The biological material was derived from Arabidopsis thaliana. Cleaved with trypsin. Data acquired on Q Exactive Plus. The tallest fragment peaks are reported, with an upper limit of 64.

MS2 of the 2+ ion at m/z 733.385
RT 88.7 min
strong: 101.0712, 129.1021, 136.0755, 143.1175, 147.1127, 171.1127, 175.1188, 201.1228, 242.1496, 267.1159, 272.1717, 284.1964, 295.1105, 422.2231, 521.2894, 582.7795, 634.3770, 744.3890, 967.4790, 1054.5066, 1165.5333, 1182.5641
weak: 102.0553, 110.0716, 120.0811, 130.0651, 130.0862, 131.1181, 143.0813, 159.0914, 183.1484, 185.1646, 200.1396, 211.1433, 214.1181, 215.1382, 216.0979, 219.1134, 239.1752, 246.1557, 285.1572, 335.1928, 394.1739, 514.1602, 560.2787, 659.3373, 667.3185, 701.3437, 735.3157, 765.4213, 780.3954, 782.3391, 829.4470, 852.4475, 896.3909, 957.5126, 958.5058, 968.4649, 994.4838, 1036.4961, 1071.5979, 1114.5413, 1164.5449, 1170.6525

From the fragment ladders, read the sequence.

Taking the precursor at m/z 733.385 with its charge of 2+, we get a neutral mass of 1464.755 Da.

y series (read from the C-terminus; start 19.018, water plus a proton):
y1 147.1127: +128.0949 = K
y3 335.1928: +188.0801 = possibly G + M, or S + T
y4 422.2231: +87.0303 = S
y5 521.2894: +99.0663 = V
y6 634.3770: +113.0876 = L/I
y7 765.4213: +131.0443 = M
y8 852.4475: +87.0262 = S
y9 967.4790: +115.0315 = D
y10 1054.5066: +87.0276 = S
y11 1182.5641: +128.0575 = Q
Remaining mass between the last y ion and MH+: 283.20 = a gap, not read here

b series (read from the N-terminus; start 1.007, a proton):
b2 171.1127: +170.1054 = possibly A + V, or G + L/I
b3 284.1964: +113.0837 = L/I
b? 701.3437: +417.1473 = a gap, not read here

Combined: <170.1054>LQSDSMLVS<188.0801>K. These steps give only the mass of each gap. Leu and Ile weigh the same, so both are written L.

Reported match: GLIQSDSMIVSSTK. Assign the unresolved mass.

170.1054 Da is GL, whose residues add up to 170.106.
188.0801 Da is ST, whose residues add up to 188.080.
The whole peptide comes to 1464.749 Da, against 1464.755 measured.

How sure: 0.99
Assigned peaks: 147.1127 [y1] | 335.1928 [y3] | 422.2231 [y4] | 521.2894 [y5] | 634.3770 [y6] | 765.4213 [y7] | 852.4475 [y8] | 967.4790 [y9] | 1054.5066 [y10] | 1182.5641 [y11] | 171.1127 [b2] | 284.1964 [b3] | 701.3437 [b7] | 129.1021 [y1-H2O] | 130.0862 [y1-NH3] | 1036.4961 [y10-H2O] | 1164.5449 [y11-H2O] | 1165.5333 [y11-NH3] | 582.7795 [y11-H2O++] | 1114.5413 [b11-NH3] | 143.1175 [a2] | 216.0979 [internal QS] | 242.1496 [internal IQ] | 101.0712 [imm(Q)]